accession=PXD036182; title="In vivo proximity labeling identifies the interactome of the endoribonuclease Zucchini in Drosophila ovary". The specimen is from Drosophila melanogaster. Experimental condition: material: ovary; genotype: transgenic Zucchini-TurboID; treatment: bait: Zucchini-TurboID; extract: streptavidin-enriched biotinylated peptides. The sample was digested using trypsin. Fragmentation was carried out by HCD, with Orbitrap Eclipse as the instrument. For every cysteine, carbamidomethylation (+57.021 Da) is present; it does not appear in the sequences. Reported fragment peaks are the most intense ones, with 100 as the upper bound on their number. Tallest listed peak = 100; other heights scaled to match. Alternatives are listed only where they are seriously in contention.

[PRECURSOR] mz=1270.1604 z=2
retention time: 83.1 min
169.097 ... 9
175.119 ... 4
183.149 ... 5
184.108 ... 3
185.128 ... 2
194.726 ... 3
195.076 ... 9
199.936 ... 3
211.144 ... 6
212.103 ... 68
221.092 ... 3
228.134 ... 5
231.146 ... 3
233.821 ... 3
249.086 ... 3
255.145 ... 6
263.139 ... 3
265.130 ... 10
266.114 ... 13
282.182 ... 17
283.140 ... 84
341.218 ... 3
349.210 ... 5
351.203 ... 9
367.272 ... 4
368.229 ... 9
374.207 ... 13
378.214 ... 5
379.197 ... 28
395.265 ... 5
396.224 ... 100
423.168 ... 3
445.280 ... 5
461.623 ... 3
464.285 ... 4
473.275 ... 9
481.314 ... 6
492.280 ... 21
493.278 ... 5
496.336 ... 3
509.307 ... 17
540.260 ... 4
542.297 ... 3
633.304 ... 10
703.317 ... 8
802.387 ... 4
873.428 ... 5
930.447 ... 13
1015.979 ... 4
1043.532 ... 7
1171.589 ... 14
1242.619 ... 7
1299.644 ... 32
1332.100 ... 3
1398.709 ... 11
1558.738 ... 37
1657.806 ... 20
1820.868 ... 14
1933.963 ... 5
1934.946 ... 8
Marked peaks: y1+ +R = 175.119, y4+ +YMA = 540.260, y5+ +Y = 703.317, y6+ +V = 802.387, y7+ +A = 873.428, y8+ +G = 930.447, y9+ +I = 1043.532, y11+ +GA = 1171.589, y12+ +A = 1242.619, y13+ +G = 1299.644, y14+ +V = 1398.709, y15+ +C = 1558.738, y16+ +V = 1657.806, y17+ +Y = 1820.868, y18+ +L = 1933.963, b2+ +NP = 212.103, b3+ +A = 283.140, b4+ +L = 396.224, b5+ +I = 509.307, b2-NH3+ = 195.076, b3-H2O+ = 265.130, b3-NH3+ = 266.114, b4-H2O+ = 378.214, b4-NH3+ = 379.197, b5-NH3+ = 492.280, a2+ = 184.108, a3+ = 255.145, a4+ = 368.229, a5+ = 481.314, int PA = 169.097, int IP-CO = 183.149, int AL = 185.128, int IP = 211.144, int VGA = 228.134, int YV = 263.139, int PAL = 282.182, int IGAV = 341.218, int PLY = 374.207, int PALI = 395.265, int YVC = 423.168, int PLYV = 473.275, int PLYVC = 633.304
Shortlist: {"NPALIPLYVCVGAGAIGAVYYMAR": "99%"}
PTMs: only the fixed ones | Monoisotopic mass: 2538.3127 Da | Precursor mass error: -2.5 ppm | Explained intensity: 90% | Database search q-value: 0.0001 | Taxon: Drosophila melanogaster | Measured neutral mass: 2538.306 Da | Residues whose order the peaks leave open: N1-P2, G14-A15, Y21-A23